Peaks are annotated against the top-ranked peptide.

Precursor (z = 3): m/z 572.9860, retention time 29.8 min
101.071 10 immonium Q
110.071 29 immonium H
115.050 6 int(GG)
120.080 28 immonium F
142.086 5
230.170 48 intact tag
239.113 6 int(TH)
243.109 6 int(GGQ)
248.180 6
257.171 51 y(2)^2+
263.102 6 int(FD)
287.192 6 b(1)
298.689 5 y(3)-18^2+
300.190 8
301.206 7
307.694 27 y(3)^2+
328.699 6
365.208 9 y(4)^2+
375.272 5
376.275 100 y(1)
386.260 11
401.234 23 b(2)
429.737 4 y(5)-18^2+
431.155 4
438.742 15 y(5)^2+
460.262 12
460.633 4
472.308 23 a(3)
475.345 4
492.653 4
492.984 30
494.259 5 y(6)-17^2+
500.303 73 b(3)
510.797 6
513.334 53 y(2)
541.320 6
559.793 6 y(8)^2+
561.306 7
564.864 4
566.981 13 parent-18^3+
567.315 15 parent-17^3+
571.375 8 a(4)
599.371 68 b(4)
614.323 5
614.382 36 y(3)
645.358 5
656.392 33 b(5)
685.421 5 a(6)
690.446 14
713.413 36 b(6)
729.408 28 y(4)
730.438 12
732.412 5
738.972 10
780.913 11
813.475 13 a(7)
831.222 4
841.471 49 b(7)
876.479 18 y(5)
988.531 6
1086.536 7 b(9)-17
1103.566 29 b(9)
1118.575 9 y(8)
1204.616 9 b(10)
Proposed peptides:
#1 [TMT6plex]-GNVVGGQFDTHK[TMT6plex] - 0.99
Monoisotopic mass: 1715.9361 Da
Share of listed intensity explained: 82%
Cleavages seen: 11 of 11
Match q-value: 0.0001
Source protein: mannosyl-glycoprotein endo-beta-N-acetylglucosaminidase (ENGASE, A0ABI7YS09)
Taxon: Felis catus
Neutral mass: 1715.936 Da

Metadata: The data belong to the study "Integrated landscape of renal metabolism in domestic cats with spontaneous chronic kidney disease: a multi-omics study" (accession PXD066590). The sample was taken from Felis catus. Conditions of this sample: material: kidney medulla. Proteins were subjected to digestion with trypsin. Run on Orbitrap Fusion Lumos.